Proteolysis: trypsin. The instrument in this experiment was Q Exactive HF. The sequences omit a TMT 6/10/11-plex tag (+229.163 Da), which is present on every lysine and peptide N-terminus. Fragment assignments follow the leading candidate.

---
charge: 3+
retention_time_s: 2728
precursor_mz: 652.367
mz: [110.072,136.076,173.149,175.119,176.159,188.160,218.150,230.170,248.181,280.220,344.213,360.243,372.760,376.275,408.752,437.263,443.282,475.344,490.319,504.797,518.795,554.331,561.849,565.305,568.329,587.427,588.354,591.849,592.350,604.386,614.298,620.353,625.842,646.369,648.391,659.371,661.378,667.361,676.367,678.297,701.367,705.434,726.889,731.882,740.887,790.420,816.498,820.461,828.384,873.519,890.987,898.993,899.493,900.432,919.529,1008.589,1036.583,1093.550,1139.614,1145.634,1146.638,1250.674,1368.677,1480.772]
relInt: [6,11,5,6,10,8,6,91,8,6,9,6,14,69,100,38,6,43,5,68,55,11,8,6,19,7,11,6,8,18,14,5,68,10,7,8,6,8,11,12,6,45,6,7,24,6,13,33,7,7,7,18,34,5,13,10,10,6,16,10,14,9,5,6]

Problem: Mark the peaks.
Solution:
376.275 y1
475.344 y2
604.386 y3
705.434 y4
820.461 y5
919.529 y6
1139.614 y8
1368.677 y11
587.427 b1
816.498 b4
408.752 b4(2+)
873.519 b5
437.263 b5(2+)
1036.583 b6
518.795 b6(2+)
568.329 b7(2+)
1250.674 b8
625.842 b8(2+)
676.367 b9(2+)
1480.772 b10
740.887 b10(2+)
790.420 b11(2+)
344.213 y4-H2O(2+)
667.361 b9-H2O(2+)
731.882 b10-H2O(2+)
1008.589 a6
646.369 parent-H2O(3+)
136.076 Y immonium
230.170 tag ion

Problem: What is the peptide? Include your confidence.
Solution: KGGDGYVDTEVK, 0.99

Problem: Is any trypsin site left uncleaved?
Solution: 1, namely after K1.